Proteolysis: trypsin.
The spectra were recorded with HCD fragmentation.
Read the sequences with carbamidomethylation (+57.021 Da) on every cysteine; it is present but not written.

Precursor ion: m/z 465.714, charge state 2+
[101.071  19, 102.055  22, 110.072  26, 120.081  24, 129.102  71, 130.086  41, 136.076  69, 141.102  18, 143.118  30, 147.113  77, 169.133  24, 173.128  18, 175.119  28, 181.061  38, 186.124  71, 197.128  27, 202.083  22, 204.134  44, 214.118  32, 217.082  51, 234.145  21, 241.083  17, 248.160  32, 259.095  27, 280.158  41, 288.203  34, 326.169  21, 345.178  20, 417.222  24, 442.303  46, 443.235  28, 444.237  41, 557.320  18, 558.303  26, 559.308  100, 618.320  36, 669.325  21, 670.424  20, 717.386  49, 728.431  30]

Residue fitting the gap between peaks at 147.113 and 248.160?
A residue mass of 101.048, that of threonine (T), matches the observed gap of 101.047.

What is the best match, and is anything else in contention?
DEQFYTK [probable, 95%]

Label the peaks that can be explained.
immonium Q 101.071 | immonium E 102.055 | immonium F 120.081 | y1-H2O+ 129.102 | y1-NH3+ 130.086 | immonium Y 136.076 | y1+ 147.113 | a2+ 217.082 | y2+ 248.160 | y4+ 558.303 | y5-NH3+ 669.325

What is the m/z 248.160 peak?
mz=248.160; ion=y2+; description=the last 2 residues (TK), charge 1+

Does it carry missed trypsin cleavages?
None were missed.

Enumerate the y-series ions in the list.
y1, y2 and y4.